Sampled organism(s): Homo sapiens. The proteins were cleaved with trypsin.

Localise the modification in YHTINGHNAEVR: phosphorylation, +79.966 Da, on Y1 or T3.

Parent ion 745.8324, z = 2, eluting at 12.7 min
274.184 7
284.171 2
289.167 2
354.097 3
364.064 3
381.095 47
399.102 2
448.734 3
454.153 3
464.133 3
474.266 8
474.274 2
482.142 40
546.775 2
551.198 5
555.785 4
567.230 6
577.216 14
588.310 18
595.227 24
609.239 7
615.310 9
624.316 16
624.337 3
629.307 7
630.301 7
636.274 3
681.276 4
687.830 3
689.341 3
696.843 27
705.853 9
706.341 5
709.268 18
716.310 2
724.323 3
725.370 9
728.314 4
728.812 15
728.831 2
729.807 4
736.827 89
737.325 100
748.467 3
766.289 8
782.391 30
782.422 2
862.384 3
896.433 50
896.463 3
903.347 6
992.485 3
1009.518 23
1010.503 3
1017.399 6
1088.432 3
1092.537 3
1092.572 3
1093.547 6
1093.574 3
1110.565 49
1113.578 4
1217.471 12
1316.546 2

site: Y1 | peptide: Y[Phospho]HTINGHNAEVR. The observation of b2+ at 381.095, y11++ at 624.316 and y10+ at 1110.565 is consistent with Y1 and inconsistent with T3.

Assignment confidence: 99%
Peak labels: 274.184: y2+ | 381.095: b2+ | 454.153: a3+ | 464.133: b3-H2O+ | 474.266: y4+ | 482.142: b3+ | 546.775: y10-H2O++ | 555.785: y10++ | 567.230: a4+ | 577.216: b4-H2O+ | 588.310: y5+ | 595.227: b4+ | 609.239: b10++ | 615.310: y11-H2O++ | 624.316: y11++ | 681.276: a5+ | 696.843: precursor-H3PO4++ | 709.268: b5+ | 725.370: y6+ | 736.827: precursor-H2O++ | 737.325: precursor-NH3++ | 766.289: b6+ | 782.391: y7+ | 896.433: y8+ | 903.347: b7+ | 992.485: y9-NH3+ | 1009.518: y9+ | 1017.399: b8+ | 1088.432: b9+ | 1093.547: y10-NH3+ | 1110.565: y10+ | 1217.471: b10+ | 1316.546: b11+